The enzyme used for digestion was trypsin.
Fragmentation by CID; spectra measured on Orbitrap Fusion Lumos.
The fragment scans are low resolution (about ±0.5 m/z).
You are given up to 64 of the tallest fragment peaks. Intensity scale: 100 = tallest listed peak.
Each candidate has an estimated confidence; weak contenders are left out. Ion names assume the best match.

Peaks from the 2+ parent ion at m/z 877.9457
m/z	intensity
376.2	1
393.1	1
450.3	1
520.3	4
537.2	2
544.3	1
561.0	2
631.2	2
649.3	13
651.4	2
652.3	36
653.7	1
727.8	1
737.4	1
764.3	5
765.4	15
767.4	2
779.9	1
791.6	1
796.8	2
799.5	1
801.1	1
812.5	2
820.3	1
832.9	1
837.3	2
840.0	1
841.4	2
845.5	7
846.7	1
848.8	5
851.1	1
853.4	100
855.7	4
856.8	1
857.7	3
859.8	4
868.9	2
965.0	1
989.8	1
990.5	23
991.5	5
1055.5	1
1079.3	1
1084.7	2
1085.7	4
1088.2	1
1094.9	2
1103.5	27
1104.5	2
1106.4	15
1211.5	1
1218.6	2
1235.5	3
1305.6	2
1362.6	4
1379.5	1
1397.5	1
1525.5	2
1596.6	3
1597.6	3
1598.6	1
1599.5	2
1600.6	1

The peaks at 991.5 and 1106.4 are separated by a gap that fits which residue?
The peaks are 114.9 apart, matching aspartate (D) with residue mass 115.0.

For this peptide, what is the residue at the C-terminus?
Lysine (K).

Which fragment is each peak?
b4: 652.3
y8: 1103.5
y7: 990.5
b5: 765.4
b8: 1106.4
y4: 649.3
y5: 764.3
b7: 991.5
y8-H2O: 1085.7
y11: 1362.6
y3: 520.3
b9: 1235.5
p-H2O++: 868.9
y8 M+1: 1104.5

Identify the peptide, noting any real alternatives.
[TMT6plex]-YGSDIPEDESGK[TMT6plex], very strong

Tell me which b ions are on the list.
b4, b5, b7, b8 and b9.